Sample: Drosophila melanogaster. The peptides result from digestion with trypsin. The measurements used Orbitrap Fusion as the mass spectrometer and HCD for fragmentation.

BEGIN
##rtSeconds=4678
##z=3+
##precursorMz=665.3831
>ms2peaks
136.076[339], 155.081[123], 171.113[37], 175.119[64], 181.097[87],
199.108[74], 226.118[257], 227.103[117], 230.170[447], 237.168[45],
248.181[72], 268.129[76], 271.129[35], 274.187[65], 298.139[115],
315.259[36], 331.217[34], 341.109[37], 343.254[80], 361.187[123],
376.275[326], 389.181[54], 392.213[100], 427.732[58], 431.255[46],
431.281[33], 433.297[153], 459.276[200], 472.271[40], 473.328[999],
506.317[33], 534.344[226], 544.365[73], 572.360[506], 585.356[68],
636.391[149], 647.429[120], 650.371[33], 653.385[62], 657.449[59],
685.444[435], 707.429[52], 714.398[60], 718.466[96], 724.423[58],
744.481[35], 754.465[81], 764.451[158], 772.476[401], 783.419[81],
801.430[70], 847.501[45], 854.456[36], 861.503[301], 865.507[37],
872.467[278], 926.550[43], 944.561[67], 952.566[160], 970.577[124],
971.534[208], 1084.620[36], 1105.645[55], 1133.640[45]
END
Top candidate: [+229.1629]-TGALISPTYPGAYPK[+229.1629], probability 0.99
Modified residues: a TMT 6/10/11-plex tag on the N-terminus and a TMT 6/10/11-plex tag on K15 | Formula: C88[13C]8H150N18[15N]2O25 | Calculated monoisotopic mass: 1993.1290 Da | Precursor error: -0.8 ppm | Bonds covered: 12 of 14 | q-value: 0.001 | Observed mass: 1993.127 Da
Marked peaks: 136.08 immonium Y, 155.08 int PG, 171.11 int PT-CO, 181.10 int PT-H2O, 199.11 int PT, 226.12 int PGA, 230.17 whole tag, 237.17 y2++, 331.22 b1, 376.28 y1, 389.18 int YPGA, 431.26 y6++, 431.28 a3, 459.28 b3, 473.33 y2, 544.37 a4, 572.36 b4, 636.39 y3, 657.45 a5, 685.44 b5, 707.43 y4, 744.48 a6, 754.47 b6-H2O, 764.45 y5, 772.48 b6, 861.50 y6, 952.57 b8-H2O, 970.58 b8, 1105.65 a9, 1133.64 b9